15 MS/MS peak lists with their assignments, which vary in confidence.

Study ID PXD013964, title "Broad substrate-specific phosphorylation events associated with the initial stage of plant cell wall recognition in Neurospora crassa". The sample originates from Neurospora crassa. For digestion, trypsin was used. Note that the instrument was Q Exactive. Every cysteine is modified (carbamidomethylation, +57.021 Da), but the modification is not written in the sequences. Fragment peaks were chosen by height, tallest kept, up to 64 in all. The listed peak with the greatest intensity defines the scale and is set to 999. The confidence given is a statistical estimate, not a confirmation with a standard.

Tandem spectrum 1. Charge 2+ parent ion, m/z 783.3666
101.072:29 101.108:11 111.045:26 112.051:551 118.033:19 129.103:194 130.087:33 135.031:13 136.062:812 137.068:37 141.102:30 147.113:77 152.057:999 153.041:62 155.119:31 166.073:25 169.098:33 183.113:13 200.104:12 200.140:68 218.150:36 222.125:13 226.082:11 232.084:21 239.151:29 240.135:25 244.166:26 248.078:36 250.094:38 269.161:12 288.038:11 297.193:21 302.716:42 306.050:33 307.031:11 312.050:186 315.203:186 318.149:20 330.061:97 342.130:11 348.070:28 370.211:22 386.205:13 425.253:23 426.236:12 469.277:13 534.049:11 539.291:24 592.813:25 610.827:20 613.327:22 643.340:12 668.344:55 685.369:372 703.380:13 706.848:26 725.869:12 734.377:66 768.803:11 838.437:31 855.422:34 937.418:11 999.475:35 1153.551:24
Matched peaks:
m/z 147.113: y1
m/z 218.150: y2
m/z 315.203: y3
m/z 643.340: y6
m/z 855.422: y8
m/z 999.475: y10
m/z 200.140: b2
m/z 129.103: y1-H2O
m/z 130.087: y1-NH3
m/z 297.193: y3-H2O
m/z 425.253: y4-H2O
m/z 426.236: y4-NH3
m/z 183.113: b2-NH3
m/z 269.161: b3-H2O
m/z 370.211: b4-H3PO4
m/z 469.277: b5-H3PO4
m/z 613.327: b7-H3PO4
m/z 1153.551: b12-H3PO4
m/z 101.108: a1
m/z 734.377: p-H3PO4^2
m/z 101.072: imm. Q
Likeliest peptide: KAST(ph)VGSPDEAQPAK
Match probability: 0.55
Not ruled out: KAS(ph)TVGSPDEAQPAK - 0.30; KASTVGS(ph)PDEAQPAK - 0.05
Too few site-determining ions to place the modification firmly.

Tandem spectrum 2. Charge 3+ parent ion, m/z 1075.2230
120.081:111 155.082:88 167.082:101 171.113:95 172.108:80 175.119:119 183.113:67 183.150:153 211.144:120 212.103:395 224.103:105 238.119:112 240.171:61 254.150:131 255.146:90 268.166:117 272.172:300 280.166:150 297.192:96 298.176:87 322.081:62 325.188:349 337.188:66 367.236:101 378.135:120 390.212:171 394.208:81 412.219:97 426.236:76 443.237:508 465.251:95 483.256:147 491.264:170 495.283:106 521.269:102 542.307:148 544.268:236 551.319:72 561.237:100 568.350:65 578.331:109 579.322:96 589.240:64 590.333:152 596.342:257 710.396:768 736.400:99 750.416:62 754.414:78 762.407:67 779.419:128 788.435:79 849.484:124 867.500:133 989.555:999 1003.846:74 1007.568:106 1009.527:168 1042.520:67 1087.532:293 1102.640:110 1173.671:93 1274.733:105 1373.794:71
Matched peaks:
m/z 175.119: y1
m/z 272.172: y2
m/z 443.237: y4
m/z 542.307: y5
m/z 710.396: y7
m/z 1087.532: y10
m/z 544.268: y10^2
m/z 171.113: b2
m/z 483.256: b5
m/z 596.342: b6
m/z 754.414: b8
m/z 867.500: b9
m/z 255.146: y2-NH3
m/z 779.419: y8-H3PO4
m/z 390.212: y8-H3PO4^2
m/z 989.555: y10-H3PO4
m/z 495.283: y10-H3PO4^2
m/z 1102.640: y11-H3PO4
m/z 1173.671: y12-H3PO4
m/z 1274.733: y13-H3PO4
m/z 1373.794: y14-H3PO4
m/z 254.150: b3-H2O
m/z 465.251: b5-H2O
m/z 578.331: b6-H2O
m/z 579.322: b6-NH3
m/z 849.484: b9-H2O
m/z 568.350: a6
m/z 155.082: int(PG)
m/z 183.150: int(LP-CO)
m/z 211.144: int(LP)
m/z 212.103: int(PN)
m/z 268.166: int(PGI)
m/z 322.081: int(S(ph)PG)
m/z 325.188: int(PNI)
m/z 367.236: int(PGIV)
m/z 412.219: int(PNIS)
m/z 426.236: int(TPNI)
Likeliest peptide: VATPNISALPLS(ph)PGSPGIVTAIPLS(ph)PAVGNPR
Match probability: 0.45
Not ruled out: VATPNISALPLSPGS(ph)PGIVTAIPLS(ph)PAVGNPR - 0.40; VATPNISALPLSPGSPGIVT(ph)AIPLS(ph)PAVGNPR - 0.15
Too few site-determining ions to place the modification firmly.

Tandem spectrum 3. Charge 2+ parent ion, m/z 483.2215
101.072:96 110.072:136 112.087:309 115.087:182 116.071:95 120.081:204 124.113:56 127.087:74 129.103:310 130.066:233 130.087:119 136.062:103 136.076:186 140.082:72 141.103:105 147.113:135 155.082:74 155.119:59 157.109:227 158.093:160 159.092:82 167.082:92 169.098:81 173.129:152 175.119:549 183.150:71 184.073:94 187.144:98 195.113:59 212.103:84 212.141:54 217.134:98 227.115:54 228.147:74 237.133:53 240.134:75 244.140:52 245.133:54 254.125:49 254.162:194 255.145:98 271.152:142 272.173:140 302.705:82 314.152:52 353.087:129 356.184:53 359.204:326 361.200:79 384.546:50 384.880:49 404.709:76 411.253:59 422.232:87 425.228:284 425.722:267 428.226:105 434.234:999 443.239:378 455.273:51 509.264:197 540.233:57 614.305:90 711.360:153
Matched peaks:
m/z 175.119: y1
m/z 359.204: y3
m/z 254.162: b2
m/z 157.109: y1-H2O
m/z 158.093: y1-NH3
m/z 244.140: y2-H2O
m/z 428.226: y4-H3PO4
m/z 614.305: y5-H3PO4
m/z 711.360: y6-H3PO4
m/z 356.184: y6-H3PO4^2
m/z 237.133: b2-NH3
m/z 422.232: b3-H2O
m/z 509.264: b4-H3PO4
m/z 434.234: p-H3PO4^2
m/z 112.087: imm. R-NH3
m/z 159.092: imm. W
Likeliest peptide: RPWS(ph)PSR
Match probability: 0.95

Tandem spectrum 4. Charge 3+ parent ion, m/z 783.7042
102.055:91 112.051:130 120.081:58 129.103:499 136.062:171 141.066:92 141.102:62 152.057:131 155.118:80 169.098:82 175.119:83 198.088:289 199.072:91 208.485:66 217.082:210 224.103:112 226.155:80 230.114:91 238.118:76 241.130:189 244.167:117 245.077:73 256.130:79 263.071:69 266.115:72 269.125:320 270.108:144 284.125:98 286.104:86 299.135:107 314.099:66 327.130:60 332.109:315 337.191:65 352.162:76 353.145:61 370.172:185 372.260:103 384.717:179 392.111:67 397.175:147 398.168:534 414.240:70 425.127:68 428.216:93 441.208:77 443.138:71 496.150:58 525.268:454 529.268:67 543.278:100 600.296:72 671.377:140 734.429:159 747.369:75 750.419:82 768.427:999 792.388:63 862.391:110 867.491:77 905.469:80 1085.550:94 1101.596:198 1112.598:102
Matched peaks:
m/z 244.167: y2
m/z 372.260: y3
m/z 671.377: y6
m/z 768.427: y7
m/z 384.717: y7^2
m/z 867.491: y8
m/z 1112.598: y11
m/z 747.369: y14^2
m/z 129.103: y1-H2O
m/z 226.155: y2-H2O
m/z 750.419: y7-H2O
m/z 198.088: b3-H2O
m/z 269.125: b4-H2O
m/z 398.168: b5-H2O
m/z 230.114: int(ASA)
m/z 238.118: int(PAS-H2O)
m/z 256.130: int(PAS)
m/z 397.175: int(PPSD)
m/z 428.216: int(PSDK)
m/z 441.208: int(PASAN)
m/z 525.268: int(PPSDK)
m/z 102.055: imm. E
Likeliest peptide: AGSAEPASANTS(ph)ISSAVPPSDKPK
Match probability: 0.30
Not ruled out: AGS(ph)AEPASANTSISSAVPPSDKPK - 0.30; AGSAEPASANT(ph)SISSAVPPSDKPK - 0.20
Too few site-determining ions to place the modification firmly.

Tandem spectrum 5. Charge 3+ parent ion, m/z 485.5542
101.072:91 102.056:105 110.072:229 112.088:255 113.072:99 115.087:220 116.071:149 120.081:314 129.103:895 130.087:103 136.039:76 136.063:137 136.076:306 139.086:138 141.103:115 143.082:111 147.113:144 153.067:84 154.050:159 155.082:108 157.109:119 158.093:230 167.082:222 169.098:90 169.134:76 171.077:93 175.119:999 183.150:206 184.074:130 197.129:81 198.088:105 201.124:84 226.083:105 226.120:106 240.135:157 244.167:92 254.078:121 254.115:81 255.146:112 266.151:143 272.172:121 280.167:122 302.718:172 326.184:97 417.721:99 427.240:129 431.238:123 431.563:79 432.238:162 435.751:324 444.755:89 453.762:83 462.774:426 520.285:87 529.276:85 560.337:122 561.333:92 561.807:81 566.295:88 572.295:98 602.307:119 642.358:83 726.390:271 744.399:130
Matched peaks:
m/z 175.119: y1
m/z 462.774: y8^2
m/z 520.285: y9^2
m/z 157.109: y1-H2O
m/z 158.093: y1-NH3
m/z 326.184: y3-NH3
m/z 453.762: y8-H2O^2
m/z 561.807: y10-H3PO4^2
m/z 171.077: b2-CH4SO
m/z 112.088: imm. R-NH3
Likeliest peptide: SM(ox)T(ph)DLRPNTPAR
Match probability: 0.55
Not ruled out: S(ph)M(ox)TDLRPNTPAR - 0.35
Too few site-determining ions to place the modification firmly.

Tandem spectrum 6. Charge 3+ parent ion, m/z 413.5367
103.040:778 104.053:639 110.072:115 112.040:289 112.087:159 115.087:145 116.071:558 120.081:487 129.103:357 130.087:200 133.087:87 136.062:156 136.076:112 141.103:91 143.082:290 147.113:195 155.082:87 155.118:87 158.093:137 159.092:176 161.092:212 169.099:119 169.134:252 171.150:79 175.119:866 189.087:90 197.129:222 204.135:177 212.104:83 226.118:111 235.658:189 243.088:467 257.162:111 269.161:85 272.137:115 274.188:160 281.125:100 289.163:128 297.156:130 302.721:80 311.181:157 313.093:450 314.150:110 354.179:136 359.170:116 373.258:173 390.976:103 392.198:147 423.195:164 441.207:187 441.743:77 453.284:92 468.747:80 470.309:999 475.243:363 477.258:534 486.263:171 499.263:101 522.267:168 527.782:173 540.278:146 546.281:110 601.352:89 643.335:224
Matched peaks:
m/z 175.119: y1
m/z 274.188: y2
m/z 373.258: y3
m/z 470.309: y4
m/z 235.658: y4^2
m/z 601.352: y5
m/z 143.082: b2
m/z 158.093: y1-NH3
m/z 257.162: y2-NH3
m/z 453.284: y4-NH3
m/z 226.118: b3-H3PO4
m/z 297.156: b4-H3PO4
m/z 354.179: b5-H3PO4
m/z 441.207: b6-H3PO4
m/z 540.278: b7-H3PO4
m/z 115.087: a2
m/z 104.053: imm. M
m/z 112.087: imm. R-NH3
Likeliest peptide: AAT(ph)AGSVMPVVR
Match probability: 0.80
Not ruled out: AATAGS(ph)VMPVVR - 0.20
Too few site-determining ions to place the modification firmly.

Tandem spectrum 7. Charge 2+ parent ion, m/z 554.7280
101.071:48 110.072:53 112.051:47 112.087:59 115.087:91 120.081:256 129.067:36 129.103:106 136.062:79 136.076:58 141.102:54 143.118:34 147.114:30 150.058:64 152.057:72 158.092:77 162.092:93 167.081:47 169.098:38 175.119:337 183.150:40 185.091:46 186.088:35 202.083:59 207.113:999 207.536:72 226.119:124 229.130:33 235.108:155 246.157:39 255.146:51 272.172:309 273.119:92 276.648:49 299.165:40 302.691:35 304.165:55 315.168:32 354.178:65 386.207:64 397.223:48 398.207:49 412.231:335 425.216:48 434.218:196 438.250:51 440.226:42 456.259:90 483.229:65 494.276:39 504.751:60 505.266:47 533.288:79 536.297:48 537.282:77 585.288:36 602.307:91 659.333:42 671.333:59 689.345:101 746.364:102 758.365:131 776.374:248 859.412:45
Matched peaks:
m/z 175.119: y1
m/z 246.157: y2
m/z 434.218: y4
m/z 533.288: y5
m/z 235.108: b2
m/z 158.092: y1-NH3
m/z 229.130: y2-NH3
m/z 602.307: y6-H3PO4
m/z 689.345: y7-H3PO4
m/z 776.374: y8-H3PO4
m/z 207.113: a2
m/z 112.087: imm. R-NH3
m/z 120.081: imm. F
Likeliest peptide: SFSSS(ph)VGMAR
Match probability: 0.75
Not ruled out: SFSS(ph)SVGMAR - 0.20
Too few site-determining ions to place the modification firmly.

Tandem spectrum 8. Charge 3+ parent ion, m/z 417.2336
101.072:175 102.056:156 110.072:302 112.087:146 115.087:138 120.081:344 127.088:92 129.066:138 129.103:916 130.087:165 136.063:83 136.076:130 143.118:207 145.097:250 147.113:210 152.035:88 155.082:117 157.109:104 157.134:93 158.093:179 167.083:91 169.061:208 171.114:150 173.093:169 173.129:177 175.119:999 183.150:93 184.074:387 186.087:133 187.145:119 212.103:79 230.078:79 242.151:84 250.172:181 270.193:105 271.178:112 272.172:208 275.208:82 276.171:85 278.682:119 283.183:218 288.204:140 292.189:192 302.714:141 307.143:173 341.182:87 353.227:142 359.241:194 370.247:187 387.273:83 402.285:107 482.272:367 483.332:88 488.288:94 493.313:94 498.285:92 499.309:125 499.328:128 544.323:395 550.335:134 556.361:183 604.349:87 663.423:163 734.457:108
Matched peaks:
m/z 147.113: y1
m/z 275.208: y2
m/z 493.313: y4
m/z 734.457: y6
m/z 186.087: b2
m/z 129.103: y1-H2O
m/z 130.087: y1-NH3
m/z 604.349: y5-NH3
m/z 169.061: b2-NH3
m/z 158.093: a2
m/z 101.072: imm. Q
m/z 120.081: imm. F
Likeliest peptide: GQTAASLQAFKK
Match probability: 0.90

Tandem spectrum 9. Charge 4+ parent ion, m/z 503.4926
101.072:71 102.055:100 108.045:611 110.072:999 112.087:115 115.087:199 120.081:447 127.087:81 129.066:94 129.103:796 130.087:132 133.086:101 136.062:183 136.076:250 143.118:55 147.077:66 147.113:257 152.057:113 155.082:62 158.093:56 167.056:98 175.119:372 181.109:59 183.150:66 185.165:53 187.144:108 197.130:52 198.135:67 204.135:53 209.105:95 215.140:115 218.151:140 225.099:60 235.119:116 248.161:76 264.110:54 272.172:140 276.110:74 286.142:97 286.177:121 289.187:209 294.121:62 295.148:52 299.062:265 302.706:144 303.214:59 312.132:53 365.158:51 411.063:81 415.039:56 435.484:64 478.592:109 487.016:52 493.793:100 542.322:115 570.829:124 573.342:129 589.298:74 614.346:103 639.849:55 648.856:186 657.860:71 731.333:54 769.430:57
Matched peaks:
m/z 175.119: y1
m/z 573.342: y5
m/z 493.793: y9^2
m/z 542.322: y10^2
m/z 570.829: y11^2
m/z 614.346: y12^2
m/z 312.132: b3
m/z 158.093: y1-NH3
m/z 769.430: y7-NH3
m/z 648.856: y13-H3PO4^2
m/z 294.121: b3-H2O
m/z 365.158: b4-H2O
m/z 147.077: a2
m/z 110.072: imm. H
m/z 112.087: imm. R-NH3
Likeliest peptide: SSHAPHS(ph)SGPSLGRPSLTR
Match probability: 0.40
Not ruled out: SS(ph)HAPHSSGPSLGRPSLTR - 0.20; S(ph)SHAPHSSGPSLGRPSLTR - 0.20; SSHAPHSS(ph)GPSLGRPSLTR - 0.05
Too few site-determining ions to place the modification firmly.

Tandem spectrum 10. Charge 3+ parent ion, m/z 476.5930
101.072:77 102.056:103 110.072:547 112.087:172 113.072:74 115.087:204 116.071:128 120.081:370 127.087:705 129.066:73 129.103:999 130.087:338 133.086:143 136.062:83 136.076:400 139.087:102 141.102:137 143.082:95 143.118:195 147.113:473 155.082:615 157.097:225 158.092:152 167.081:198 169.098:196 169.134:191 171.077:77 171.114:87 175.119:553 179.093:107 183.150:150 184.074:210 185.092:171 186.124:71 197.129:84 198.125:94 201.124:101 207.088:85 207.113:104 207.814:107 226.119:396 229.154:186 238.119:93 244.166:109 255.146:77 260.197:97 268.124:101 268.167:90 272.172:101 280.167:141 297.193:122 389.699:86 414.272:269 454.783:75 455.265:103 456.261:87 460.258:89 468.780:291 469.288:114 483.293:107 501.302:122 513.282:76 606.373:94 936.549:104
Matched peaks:
m/z 147.113: y1
m/z 260.197: y2
m/z 414.272: y4
m/z 501.302: y5
m/z 155.082: b2
m/z 226.119: b3
m/z 129.103: y1-H2O
m/z 130.087: y1-NH3
m/z 483.293: y5-H2O
m/z 454.783: y9-H3PO4^2
m/z 127.087: a2
m/z 198.125: a3
m/z 268.167: int(PAV)
Likeliest peptide: GPAVPS(ph)PLKSPGLK
Match probability: 0.85
Not ruled out: GPAVPSPLKS(ph)PGLK - 0.10
Too few site-determining ions to place the modification firmly.

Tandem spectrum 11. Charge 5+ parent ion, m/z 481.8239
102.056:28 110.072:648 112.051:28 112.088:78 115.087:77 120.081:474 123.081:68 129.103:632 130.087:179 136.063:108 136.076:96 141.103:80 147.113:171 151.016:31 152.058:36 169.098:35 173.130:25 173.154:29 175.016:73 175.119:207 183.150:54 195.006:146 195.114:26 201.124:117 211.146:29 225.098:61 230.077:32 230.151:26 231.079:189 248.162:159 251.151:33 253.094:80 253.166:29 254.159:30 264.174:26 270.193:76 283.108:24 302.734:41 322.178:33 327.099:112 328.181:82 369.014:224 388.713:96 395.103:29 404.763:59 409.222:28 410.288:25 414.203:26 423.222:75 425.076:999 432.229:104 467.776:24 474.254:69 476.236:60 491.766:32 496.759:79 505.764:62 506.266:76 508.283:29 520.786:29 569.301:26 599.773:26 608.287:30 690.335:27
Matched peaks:
m/z 147.113: y1
m/z 248.162: y2
m/z 474.254: y4
m/z 690.335: y6
m/z 414.203: y7^2
m/z 599.773: y12^2
m/z 270.193: b2
m/z 129.103: y1-H2O
m/z 130.087: y1-NH3
m/z 230.151: y2-H2O
m/z 476.236: y9-H2O^2
m/z 253.166: b2-NH3
m/z 388.713: b7-H3PO4^2
m/z 432.229: b8-H3PO4^2
m/z 505.764: b9-H3PO4^2
m/z 230.077: int(GGD)
m/z 102.056: imm. E
m/z 110.072: imm. H
m/z 112.088: imm. R-NH3
m/z 120.081: imm. F
m/z 506.266: b9-H3PO4^2+i
Likeliest peptide: RLS(ph)GKDHSFVGGDAAHDTPETK
Match probability: 0.80
Not ruled out: RLSGKDHS(ph)FVGGDAAHDTPETK - 0.10
Too few site-determining ions to place the modification firmly.

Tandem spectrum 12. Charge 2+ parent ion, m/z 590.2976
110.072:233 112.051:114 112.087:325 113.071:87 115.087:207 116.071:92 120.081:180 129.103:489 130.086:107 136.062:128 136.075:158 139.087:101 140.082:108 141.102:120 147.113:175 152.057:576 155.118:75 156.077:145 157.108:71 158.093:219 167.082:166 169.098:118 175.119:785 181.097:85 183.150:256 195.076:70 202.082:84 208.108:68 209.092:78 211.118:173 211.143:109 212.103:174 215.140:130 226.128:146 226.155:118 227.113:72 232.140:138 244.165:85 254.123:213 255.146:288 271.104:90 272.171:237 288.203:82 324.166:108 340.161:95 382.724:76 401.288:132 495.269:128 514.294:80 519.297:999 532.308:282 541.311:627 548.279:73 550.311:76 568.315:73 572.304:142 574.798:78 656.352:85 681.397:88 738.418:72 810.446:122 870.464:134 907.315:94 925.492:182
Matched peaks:
m/z 147.113: y1
m/z 226.155: b2
m/z 568.315: b5
m/z 681.397: b6
m/z 129.103: y1-H2O
m/z 130.086: y1-NH3
m/z 514.294: y5-H3PO4
m/z 550.311: b5-H2O
m/z 541.311: p-H3PO4^2
m/z 112.087: imm. R-NH3
Likeliest peptide: KPGRELNGT(ph)K
Match probability: 0.80

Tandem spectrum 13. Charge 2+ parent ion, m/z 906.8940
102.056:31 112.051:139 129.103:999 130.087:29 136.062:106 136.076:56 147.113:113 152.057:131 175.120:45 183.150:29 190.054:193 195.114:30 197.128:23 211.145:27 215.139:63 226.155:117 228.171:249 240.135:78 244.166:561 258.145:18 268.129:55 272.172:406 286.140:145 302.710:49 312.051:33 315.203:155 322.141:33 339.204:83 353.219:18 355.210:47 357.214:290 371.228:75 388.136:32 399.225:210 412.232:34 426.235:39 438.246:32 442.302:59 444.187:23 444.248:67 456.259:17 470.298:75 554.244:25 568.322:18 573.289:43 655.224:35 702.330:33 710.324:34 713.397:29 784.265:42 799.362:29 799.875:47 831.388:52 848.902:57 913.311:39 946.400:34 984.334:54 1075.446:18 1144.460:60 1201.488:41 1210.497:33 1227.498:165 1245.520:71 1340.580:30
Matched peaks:
m/z 147.113: y1
m/z 244.166: y2
m/z 315.203: y3
m/z 444.248: y4
m/z 573.289: y5
m/z 702.330: y6
m/z 946.400: y8
m/z 1075.446: y9
m/z 228.171: b2
m/z 357.214: b3
m/z 470.298: b4
m/z 129.103: y1-H2O
m/z 130.087: y1-NH3
m/z 226.155: y2-H2O
m/z 426.235: y4-H2O
m/z 1144.460: y10-H3PO4
m/z 1245.520: y11-H3PO4
m/z 211.145: b2-NH3
m/z 339.204: b3-H2O
m/z 442.302: a4
m/z 353.219: int(KEI-H2O)
m/z 371.228: int(KEI)
m/z 388.136: int(EEE)
m/z 102.056: imm. E
Likeliest peptide: VKEITS(ph)EDEEEEAPK
Match probability: 0.70
Not ruled out: VKEIT(ph)SEDEEEEAPK - 0.30
Too few site-determining ions to place the modification firmly.

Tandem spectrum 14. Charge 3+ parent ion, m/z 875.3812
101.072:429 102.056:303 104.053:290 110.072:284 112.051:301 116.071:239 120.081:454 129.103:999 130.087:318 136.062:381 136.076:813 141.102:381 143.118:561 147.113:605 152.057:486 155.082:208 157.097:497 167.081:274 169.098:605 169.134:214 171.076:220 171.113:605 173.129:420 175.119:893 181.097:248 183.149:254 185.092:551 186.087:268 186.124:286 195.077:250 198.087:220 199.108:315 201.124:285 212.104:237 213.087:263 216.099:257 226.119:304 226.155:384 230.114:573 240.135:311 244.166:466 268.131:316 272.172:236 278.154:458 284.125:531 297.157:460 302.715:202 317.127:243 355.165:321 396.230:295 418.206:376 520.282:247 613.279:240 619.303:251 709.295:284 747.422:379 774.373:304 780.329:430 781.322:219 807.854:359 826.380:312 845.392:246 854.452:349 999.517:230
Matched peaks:
m/z 147.113: y1
m/z 278.154: y2
m/z 520.282: y4
m/z 186.087: b2
m/z 317.127: b3
m/z 613.279: b7
m/z 129.103: y1-H2O
m/z 130.087: y1-NH3
m/z 807.854: y15-H3PO4^2
m/z 101.072: a1
m/z 102.056: imm. E
m/z 104.053: imm. M
Likeliest peptide: QGMPAGAVISPPDSAS(ph)EDEGQLEMK
Match probability: 0.55
Not ruled out: QGMPAGAVISPPDS(ph)ASEDEGQLEMK - 0.20; QGMPAGAVIS(ph)PPDSASEDEGQLEMK - 0.10
Too few site-determining ions to place the modification firmly.

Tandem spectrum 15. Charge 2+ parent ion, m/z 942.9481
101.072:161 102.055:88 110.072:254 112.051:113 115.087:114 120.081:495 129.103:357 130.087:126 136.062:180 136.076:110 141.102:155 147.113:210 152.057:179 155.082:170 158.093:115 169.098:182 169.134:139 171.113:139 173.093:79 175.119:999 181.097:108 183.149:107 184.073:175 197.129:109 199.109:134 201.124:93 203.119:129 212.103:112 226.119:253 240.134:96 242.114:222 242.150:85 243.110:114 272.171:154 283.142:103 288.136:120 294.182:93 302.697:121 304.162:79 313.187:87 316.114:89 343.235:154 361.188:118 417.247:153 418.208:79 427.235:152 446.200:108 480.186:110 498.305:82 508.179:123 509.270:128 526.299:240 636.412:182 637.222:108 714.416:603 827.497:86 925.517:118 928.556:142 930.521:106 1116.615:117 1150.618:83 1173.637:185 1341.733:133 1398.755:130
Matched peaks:
m/z 175.119: y1
m/z 304.162: y2
m/z 417.247: y3
m/z 714.416: y6
m/z 827.497: y7
m/z 928.556: y8
m/z 1116.615: y10
m/z 1173.637: y11
m/z 1341.733: y13
m/z 1398.755: y14
m/z 158.093: y1-NH3
m/z 498.305: y4-H2O
m/z 242.114: b3-H3PO4
m/z 446.200: b5-H3PO4
m/z 226.119: int(GPA)
m/z 283.142: int(GPAG)
m/z 102.055: imm. E
m/z 120.081: imm. F
Likeliest peptide: S(ph)ATFGPAGGMTIPTVLER
Match probability: 0.60
Not ruled out: SAT(ph)FGPAGGMTIPTVLER - 0.35
Too few site-determining ions to place the modification firmly.